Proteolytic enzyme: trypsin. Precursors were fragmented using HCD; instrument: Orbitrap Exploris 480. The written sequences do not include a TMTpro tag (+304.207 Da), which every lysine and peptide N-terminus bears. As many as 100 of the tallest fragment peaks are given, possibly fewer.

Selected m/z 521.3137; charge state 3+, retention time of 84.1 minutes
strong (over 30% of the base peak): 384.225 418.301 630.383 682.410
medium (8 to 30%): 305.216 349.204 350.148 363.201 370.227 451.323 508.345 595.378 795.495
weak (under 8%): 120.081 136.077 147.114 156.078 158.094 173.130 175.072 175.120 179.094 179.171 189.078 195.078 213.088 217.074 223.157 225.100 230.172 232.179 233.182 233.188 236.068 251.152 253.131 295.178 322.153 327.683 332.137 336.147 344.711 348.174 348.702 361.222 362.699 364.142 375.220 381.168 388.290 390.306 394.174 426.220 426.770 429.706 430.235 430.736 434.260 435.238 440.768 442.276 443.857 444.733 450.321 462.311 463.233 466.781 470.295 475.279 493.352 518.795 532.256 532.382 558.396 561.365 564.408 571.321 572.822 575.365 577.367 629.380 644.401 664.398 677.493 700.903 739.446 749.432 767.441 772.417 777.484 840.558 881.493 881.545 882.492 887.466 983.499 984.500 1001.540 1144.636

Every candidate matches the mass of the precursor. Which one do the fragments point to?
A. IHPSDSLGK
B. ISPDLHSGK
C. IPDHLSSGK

Result: C, IPDHLSSGK. Series b and y, matched ions: 7 for A, 6 for B and 13 for C.

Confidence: confident, 99%
Annotation: 451.323: y1, 508.345: y2, 595.378: y3, 682.410: y4, 795.495: y5, 466.781: y6^2, 1144.636: y8, 572.822: y8^2, 418.301: b1, 630.383: b3, 767.441: b4, 384.225: b4^2, 440.768: b5^2, 577.367: y3-H2O, 664.398: y4-H2O, 777.484: y5-H2O, 749.432: b4-H2O, 375.220: b4-H2O^2, 475.279: b6-H2O^2, 518.795: b7-H2O^2, 390.306: a1, 739.446: a4, 175.072: int(SS), 213.088: int(PD), 223.157: int(HL-CO), 251.152: int(HL), 350.148: int(PDH), 463.233: int(PDHL), 305.216: intact tag